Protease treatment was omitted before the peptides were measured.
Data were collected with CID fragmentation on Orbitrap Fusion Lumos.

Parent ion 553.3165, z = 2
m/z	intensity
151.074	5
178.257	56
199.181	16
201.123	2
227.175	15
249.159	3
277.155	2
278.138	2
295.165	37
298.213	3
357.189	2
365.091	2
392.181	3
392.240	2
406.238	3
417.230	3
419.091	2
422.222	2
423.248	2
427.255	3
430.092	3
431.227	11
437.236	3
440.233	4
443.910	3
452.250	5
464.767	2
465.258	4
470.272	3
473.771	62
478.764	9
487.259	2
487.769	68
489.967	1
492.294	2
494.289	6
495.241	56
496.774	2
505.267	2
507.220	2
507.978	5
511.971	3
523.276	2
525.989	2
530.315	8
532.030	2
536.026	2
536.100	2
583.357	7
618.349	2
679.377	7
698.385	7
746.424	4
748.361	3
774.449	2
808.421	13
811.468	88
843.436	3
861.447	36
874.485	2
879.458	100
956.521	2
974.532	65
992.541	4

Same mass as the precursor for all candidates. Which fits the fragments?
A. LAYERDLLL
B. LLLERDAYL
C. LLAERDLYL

(C)
The matched b and y ions number 7 for A, 10 for B and 17 for C.

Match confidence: 99%
What each peak is: [(199.18, "a2"), (227.18, "b2"), (277.16, "y2-H2O"), (295.17, "y2"), (298.21, "b3"), (357.19, "internal AER"), (392.18, "internal DLY"), (406.24, "b7++"), (427.26, "b4"), (431.23, "y7-H2O++"), (440.23, "y7++"), (470.27, "internal LAER"), (478.76, "b8-H2O++"), (487.77, "b8++"), (496.77, "y8++"), (505.27, "y4-H2O"), (523.28, "y4"), (583.36, "b5"), (679.38, "y5"), (698.39, "b6"), (808.42, "y6"), (811.47, "b7"), (861.45, "y7-H2O"), (879.46, "y7"), (956.52, "b8-H2O"), (974.53, "b8"), (992.54, "y8")]